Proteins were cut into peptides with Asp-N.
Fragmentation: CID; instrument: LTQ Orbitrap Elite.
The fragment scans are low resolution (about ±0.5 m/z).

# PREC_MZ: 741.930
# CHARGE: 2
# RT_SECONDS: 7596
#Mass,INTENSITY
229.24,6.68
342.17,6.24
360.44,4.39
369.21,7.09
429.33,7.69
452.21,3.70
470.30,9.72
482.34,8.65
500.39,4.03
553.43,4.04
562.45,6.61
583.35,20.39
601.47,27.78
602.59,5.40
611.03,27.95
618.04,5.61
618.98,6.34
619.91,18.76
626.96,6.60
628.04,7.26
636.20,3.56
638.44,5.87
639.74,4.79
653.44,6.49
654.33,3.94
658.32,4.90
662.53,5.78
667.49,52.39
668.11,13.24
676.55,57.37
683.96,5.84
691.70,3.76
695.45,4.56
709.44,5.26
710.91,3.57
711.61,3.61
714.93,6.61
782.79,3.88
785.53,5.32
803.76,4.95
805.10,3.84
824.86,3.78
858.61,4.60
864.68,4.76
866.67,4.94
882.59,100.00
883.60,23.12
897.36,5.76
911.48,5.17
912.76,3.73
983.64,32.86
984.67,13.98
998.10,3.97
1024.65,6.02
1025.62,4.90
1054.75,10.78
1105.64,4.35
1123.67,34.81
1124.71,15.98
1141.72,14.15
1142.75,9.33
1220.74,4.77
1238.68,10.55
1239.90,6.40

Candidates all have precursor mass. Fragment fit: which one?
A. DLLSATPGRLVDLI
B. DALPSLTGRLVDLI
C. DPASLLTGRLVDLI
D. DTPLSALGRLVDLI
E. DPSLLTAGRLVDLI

Select A (DLLSATPGRLVDLI). b and y ion matches: 20 for A, 11 for B, 12 for C, 10 for D and 12 for E.

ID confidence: 99%
Annotated peaks: b2+ = 229.24, b4+ = 429.33, b5-H2O+ = 482.34, b5+ = 500.39, b6-H2O+ = 583.35, b6+ = 601.47, b6+ isotope = 602.59, b12-H2O++ = 611.03, b12++ = 619.91, y12++ = 628.04, b13-H2O++ = 667.49, b13++ = 676.55, y7+ = 785.53, y8-H2O+ = 864.68, y8+ = 882.59, y8+ isotope = 883.60, b9+ = 911.48, y9+ = 983.64, y9+ isotope = 984.67, b10+ = 1024.65, b10+ isotope = 1025.62, y10+ = 1054.75, b11-H2O+ = 1105.64, b11+ = 1123.67, y11+ = 1141.72, y11+ isotope = 1142.75, b12-H2O+ = 1220.74, b12+ = 1238.68